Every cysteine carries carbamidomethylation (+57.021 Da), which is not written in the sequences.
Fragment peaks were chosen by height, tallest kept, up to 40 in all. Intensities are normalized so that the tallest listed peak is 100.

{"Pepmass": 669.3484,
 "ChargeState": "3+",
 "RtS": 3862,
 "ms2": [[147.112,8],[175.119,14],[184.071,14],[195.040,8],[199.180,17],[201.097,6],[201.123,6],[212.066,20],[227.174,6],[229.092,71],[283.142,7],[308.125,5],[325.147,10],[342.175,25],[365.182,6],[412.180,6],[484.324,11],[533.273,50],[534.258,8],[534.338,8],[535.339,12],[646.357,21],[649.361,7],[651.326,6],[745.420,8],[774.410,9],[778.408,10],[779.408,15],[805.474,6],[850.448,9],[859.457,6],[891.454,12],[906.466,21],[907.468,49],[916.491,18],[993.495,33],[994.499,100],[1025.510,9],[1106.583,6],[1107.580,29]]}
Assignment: QSEGFKNVSLGNVIPASMK (confidence 0.90)
Mods: none | Molecular formula: C87H144N24O28S | Calculated monoisotopic mass: 2005.0303 Da | Precursor mass error: -3.4 ppm | Explained intensity: 17% | Bond coverage: 7 of 18 | Source protein: Dipeptidyl peptidase 3 (100117644, A0A7M7H393) | Location: 453-471 | Species: Nasonia vitripennis | Observed mass: 2005.023 Da
Annotation: 147.112 y1+, 365.182 y3+, 533.273 y5+, 646.357 y6+, 745.420 y7+, 859.457 y8+, 916.491 y9+
Likely interfering peptide: NNLSGAEDLFVR (2+), giving 175.119 y1+, 229.092 b2+, 342.175 b3+, 534.338 y4+, 649.361 y5+, 778.408 y6+, 906.466 y8+, 993.495 y9+, 1106.583 y10+

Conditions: The specimen is from Nasonia vitripennis. Proteolysis was carried out with trypsin. The mass spectrometer was Q Exactive HF.